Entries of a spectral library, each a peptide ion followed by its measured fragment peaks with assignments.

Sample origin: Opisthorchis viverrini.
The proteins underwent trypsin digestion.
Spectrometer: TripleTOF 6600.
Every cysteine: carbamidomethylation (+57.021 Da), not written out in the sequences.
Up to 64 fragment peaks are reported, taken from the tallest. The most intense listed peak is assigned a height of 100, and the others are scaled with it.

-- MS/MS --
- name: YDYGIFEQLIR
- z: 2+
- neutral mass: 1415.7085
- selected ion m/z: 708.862
ProductMz,abundance (%),ion
136.0744,64.9,Imm-Y
175.1109,14.8,
177.1147,6.7,
221.0959,14.8,
245.1236,8.8,
251.1054,26.5,a2
279.0991,35.4,b2
288.2064,20.1,y2
327.2063,6.7,
336.1265,24.7,
347.1337,11.8,
365.1405,13.4,
401.2947,8.8,y3
421.2520,5.9,
431.1799,8.8,
442.1479,14.7,
449.2058,8.8,internal-DYGI
450.2454,5.9,
479.2287,6.7,
481.2369,6.7,
499.1794,34.8,b4
500.2025,9.6,
500.2828,7.5,
512.3322,5.9,
529.3473,11.3,y4
569.8214,21.4,y9++
584.2705,26.6,a5
612.2813,14.8,b5
653.3303,18.5,
658.3726,45.0,
658.3979,18.5,y5
658.4294,14.7,
659.3883,9.8,
661.3190,8.3,
724.3971,14.7,
779.3713,8.8,
805.4182,29.3,
805.4473,61.2,y6
805.4819,100.0,
805.5484,9.6,
806.3767,5.9,
835.1094,5.9,
871.4053,6.0,
871.4605,31.2,
878.4608,5.9,
888.3922,5.9,b7
898.4727,6.7,
907.4558,5.9,
918.5283,41.2,y7
919.5544,9.6,
975.5490,56.7,y8
975.5815,30.2,
984.5323,12.6,
1010.4340,4.9,
1016.4138,9.6,
1138.5839,31.8,
1138.6383,50.1,y9
1242.6335,12.6,b10
1253.5918,9.6,
1253.6371,22.2,y10
1253.7026,16.3,
Match probability: 99%